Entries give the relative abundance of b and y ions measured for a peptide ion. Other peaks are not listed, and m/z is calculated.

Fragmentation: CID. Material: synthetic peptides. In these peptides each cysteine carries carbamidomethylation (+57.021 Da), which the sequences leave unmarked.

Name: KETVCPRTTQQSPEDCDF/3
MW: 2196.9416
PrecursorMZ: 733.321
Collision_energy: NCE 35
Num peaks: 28
258.145 10 b2
281.113 60 y2
436.226 10 b7(2+)
441.144 70 y3
458.261 20 b4
486.750 10 b8(2+)
537.274 60 b9(2+)
556.171 90 y4
601.303 160 b10(2+)
618.292 80 b5
665.333 569 b11(2+)
685.213 30 y5
708.849 999 b12(2+)
715.344 200 b6
757.375 30 b13(2+)
782.266 310 y6
790.836 50 y13(2+)
821.896 380 b14(2+)
869.298 200 y7
870.851 140 y14(2+)
871.445 110 b7
879.410 360 b15(2+)
959.425 500 b16(2+)
970.909 20 y16(2+)
997.357 50 y8
1016.939 849 b17(2+)
1035.431 10 y17(2+)
1125.415 40 y9

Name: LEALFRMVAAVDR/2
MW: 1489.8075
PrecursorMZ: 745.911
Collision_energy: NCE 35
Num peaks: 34
243.134 60 b2
290.146 30 y2
314.171 100 b3
315.682 50 y6(2+)
365.716 20 b6(2+)
381.202 20 y7(2+)
389.214 60 y3
427.255 40 b4
431.236 50 b7(2+)
459.253 60 y8(2+)
460.251 100 y4
480.770 20 b8(2+)
516.289 60 b9(2+)
531.289 120 y5
532.787 150 y9(2+)
551.807 120 b10(2+)
574.324 50 b5
589.329 120 y10(2+)
601.342 50 b11(2+)
624.848 999 y11(2+)
630.357 150 y6
689.369 180 y12(2+)
730.425 280 b6
761.397 340 y7
861.465 130 b7
917.499 70 y8
960.534 110 b8
1031.571 170 b9
1064.567 20 y9
1102.608 120 b10
1177.651 50 y10
1201.676 90 b11
1248.688 50 y11
1316.703 729 b12

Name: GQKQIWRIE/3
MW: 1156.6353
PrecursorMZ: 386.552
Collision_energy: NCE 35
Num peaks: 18
148.060 130 y1
186.087 152 b2
221.624 43 b4(2+)
261.145 152 y2
278.166 174 b5(2+)
302.166 239 y4(2+)
314.182 65 b3
358.708 282 y5(2+)
371.206 261 b6(2+)
417.246 521 y3
422.737 43 y6(2+)
442.241 217 b4
449.256 109 b7(2+)
486.785 956 y7(2+)
505.798 304 b8(2+)
555.325 109 b5
603.325 999 y4
716.409 43 y5

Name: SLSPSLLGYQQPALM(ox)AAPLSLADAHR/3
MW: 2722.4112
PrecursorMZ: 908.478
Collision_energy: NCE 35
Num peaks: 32
288.155 20 b3
383.215 30 y3
490.270 80 y9(2+)
498.242 50 y4
525.788 10 y10(2+)
569.279 30 y5
585.324 50 b6
634.824 20 y12(2+)
682.363 20 y6
691.366 20 y13(2+)
698.408 90 b7
755.430 30 b8
769.395 40 y7
775.411 200 y15(2+)
839.441 120 y16(2+)
882.479 40 y8
918.493 10 b9
979.532 250 y9
985.002 220 y18(2+)
1013.512 999 y19(2+)
1046.552 50 b10
1050.569 30 y10
1070.054 509 y20(2+)
1121.606 20 y11
1126.596 60 y21(2+)
1170.112 50 y22(2+)
1174.610 70 b11
1218.639 350 y23(2+)
1262.155 200 y24(2+)
1275.157 20 b25(2+)
1455.784 20 b14
1744.894 10 b17

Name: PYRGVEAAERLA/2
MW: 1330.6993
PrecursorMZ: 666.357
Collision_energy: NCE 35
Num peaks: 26
261.123 50 b2
351.682 20 b6(2+)
359.240 260 y3
387.201 40 b7(2+)
417.224 160 b3
422.719 20 b8(2+)
429.738 20 y8(2+)
458.248 40 y9(2+)
474.246 30 b4
487.241 70 b9(2+)
488.283 50 y4
536.299 210 y10(2+)
559.320 380 y5
565.291 789 b10(2+)
573.314 110 b5
617.831 150 y11(2+)
621.833 230 b11(2+)
630.357 999 y6
702.357 470 b6
759.400 190 y7
773.394 140 b7
844.431 250 b8
858.468 90 y8
915.489 649 y9
973.474 460 b9
1071.591 20 y10

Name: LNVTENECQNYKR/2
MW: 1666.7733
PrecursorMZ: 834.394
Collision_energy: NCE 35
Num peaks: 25
303.214 70 y2
327.203 80 b3
428.250 50 b4
466.277 150 y3
556.251 150 y8(2+)
557.293 90 b5
580.320 250 y4
620.772 110 y9(2+)
671.336 999 b6
708.379 210 y5
720.830 949 y11(2+)
747.338 20 b12(2+)
777.852 410 y12(2+)
800.378 140 b7
868.409 639 y6
960.409 30 b8
997.452 380 y7
1088.468 40 b9
1111.495 839 y8
1202.511 40 b10
1240.537 440 y9
1341.585 490 y10
1365.574 80 b11
1440.654 70 y11
1493.669 60 b12

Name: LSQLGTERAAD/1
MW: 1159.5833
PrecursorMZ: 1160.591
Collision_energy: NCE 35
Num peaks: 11
432.220 200 y4
561.263 20 y5
600.335 20 b6
662.310 40 y6
719.332 50 y7
832.416 130 y8
885.479 410 b8
956.516 210 b9
960.474 50 y9
1027.553 999 b10
1047.506 70 y10

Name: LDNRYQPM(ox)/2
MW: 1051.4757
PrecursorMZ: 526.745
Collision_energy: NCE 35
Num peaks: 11
166.053 30 y1
229.118 10 b2
263.106 619 y2
391.165 10 y3
412.690 10 y6(2+)
444.222 50 b7(2+)
470.203 10 y7(2+)
499.262 30 b4
662.326 50 b5
790.384 999 b6
824.372 40 y6

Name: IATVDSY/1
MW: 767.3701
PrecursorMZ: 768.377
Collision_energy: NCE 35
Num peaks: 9
269.113 79 y2
286.176 159 b3
384.140 174 y3
385.245 365 b4
483.209 238 y4
500.271 999 b5
584.256 761 y5
587.304 761 b6
655.293 79 y6

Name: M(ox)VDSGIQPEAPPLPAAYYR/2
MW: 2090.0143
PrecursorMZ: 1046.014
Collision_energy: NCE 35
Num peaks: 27
338.182 20 y2
362.138 20 b3
449.170 20 b4
501.246 50 y3
506.192 20 b5
572.283 50 y4
619.276 150 b6
736.880 10 y13(2+)
740.373 450 y6
747.334 430 b7
844.387 20 b8
853.457 20 y7
865.449 30 y16(2+)
950.509 60 y8
973.430 90 b9
1118.599 150 y10
1141.519 20 b11
1247.642 20 y11
1344.695 999 y12
1351.656 220 b13
1472.753 210 y13
1519.746 20 b15
1585.837 10 y14
1590.783 30 b16
1642.859 10 y15
1753.847 20 b17
1916.910 20 b18